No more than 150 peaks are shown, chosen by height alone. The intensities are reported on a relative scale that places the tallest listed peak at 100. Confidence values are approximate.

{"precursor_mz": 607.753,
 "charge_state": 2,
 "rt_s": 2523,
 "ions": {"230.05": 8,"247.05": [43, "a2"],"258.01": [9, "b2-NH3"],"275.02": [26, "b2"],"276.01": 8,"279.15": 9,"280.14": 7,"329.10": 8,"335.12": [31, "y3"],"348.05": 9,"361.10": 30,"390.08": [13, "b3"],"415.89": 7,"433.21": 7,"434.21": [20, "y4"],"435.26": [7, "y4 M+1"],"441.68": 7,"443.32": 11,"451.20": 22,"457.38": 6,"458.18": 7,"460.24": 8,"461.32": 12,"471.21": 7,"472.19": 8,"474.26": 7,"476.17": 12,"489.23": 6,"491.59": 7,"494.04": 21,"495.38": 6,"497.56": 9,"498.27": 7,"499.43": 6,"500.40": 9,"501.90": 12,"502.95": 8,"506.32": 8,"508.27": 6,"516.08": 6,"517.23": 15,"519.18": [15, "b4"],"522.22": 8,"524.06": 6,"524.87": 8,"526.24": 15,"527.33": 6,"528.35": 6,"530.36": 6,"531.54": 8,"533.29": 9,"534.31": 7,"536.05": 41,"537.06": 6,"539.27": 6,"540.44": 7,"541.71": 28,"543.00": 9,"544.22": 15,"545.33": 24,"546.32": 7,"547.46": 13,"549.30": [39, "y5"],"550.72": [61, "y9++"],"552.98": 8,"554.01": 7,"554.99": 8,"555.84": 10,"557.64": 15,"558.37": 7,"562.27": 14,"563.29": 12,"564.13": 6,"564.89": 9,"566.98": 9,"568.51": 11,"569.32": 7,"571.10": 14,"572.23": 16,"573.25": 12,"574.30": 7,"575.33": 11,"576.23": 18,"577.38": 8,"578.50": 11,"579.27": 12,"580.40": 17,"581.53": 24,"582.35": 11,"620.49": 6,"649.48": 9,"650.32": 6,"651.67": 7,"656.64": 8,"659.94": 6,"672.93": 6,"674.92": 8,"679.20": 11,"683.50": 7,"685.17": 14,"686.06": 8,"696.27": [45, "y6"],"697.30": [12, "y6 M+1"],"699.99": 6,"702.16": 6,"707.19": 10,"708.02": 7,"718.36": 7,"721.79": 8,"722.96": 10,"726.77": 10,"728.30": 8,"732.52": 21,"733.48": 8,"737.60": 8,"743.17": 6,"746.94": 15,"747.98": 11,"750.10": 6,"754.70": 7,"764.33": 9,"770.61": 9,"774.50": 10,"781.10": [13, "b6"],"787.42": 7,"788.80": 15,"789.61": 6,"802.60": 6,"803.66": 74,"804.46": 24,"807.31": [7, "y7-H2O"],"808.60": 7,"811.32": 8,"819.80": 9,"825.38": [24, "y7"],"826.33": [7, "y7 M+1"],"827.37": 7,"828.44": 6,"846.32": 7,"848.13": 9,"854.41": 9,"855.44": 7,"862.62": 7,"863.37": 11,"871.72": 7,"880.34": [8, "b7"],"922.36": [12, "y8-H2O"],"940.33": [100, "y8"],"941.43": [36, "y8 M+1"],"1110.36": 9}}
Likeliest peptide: NC(cam)DEFDVTSK (confidence 0.99)
Modified residues: carbamidomethylation on C2
Theoretical neutral mass: 1213.4921 Da
Matched intensity: 28%
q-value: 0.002
Observed mass: 1213.491 Da
Order not fixed by the main ion series: T8-K10

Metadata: Late-log promastigotes were incubated 16 h in serum-free BHT. The supernatant was filtered and ultracentrifuged at 100,000 x g. The pellet was concentrated by short SDS-PAGE, in-gel trypsin digested, desalted on C18, and analysed by reversed-phase LC-MS/MS on an LTQ Orbitrap Velos. Sample conditions: organism: Lotmaria passim; material: extracellular polymeric substances with extracellular vesicles from promastigotes; time: late-log phase; extract: 100,000 x g ultracentrifugation pellet, in-gel trypsin digest. Cleaved with trypsin. Fragmentation was carried out by CID, with LTQ Orbitrap Velos as the instrument. Fragment tolerance: 0.5 m/z.